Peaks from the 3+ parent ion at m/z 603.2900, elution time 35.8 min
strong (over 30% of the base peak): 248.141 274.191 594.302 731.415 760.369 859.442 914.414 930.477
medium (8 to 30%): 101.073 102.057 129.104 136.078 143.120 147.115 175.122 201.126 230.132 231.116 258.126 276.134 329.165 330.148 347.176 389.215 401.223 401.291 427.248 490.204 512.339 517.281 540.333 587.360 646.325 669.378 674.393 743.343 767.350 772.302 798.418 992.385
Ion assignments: [(147.12, "y1 +K"), (767.35, "y6"), (427.25, "b4"), (540.33, "b5 +L"), (669.38, "b6 +E"), (798.42, "b7 +E"), (129.10, "y1-H2O"), (512.34, "a5"), (101.07, "imm Q"), (102.06, "imm E"), (136.08, "imm Y")]
Best hit: RGVNLEEQDPNYDMK
Match confidence: 0.90
Molecular formula: C75H118N22O28S | Error: +15.2 ppm | Intensity explained: 18% | Bonds covered: 6 of 14 | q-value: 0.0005 | Residues the ladder does not order: R1-N4, Q8-D9, P10-M14

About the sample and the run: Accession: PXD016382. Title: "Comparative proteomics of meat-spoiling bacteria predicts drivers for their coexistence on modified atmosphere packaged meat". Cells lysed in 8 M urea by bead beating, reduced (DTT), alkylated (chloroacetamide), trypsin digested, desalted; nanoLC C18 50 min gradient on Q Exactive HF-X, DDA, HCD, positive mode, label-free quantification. Recorded for this sample: material: bacterial cells; medium: meat simulation medium; time: exponential growth phase. The peptides come from proteins digested with trypsin. The spectra come from Q Exactive HF-X, and fragmentation was by HCD.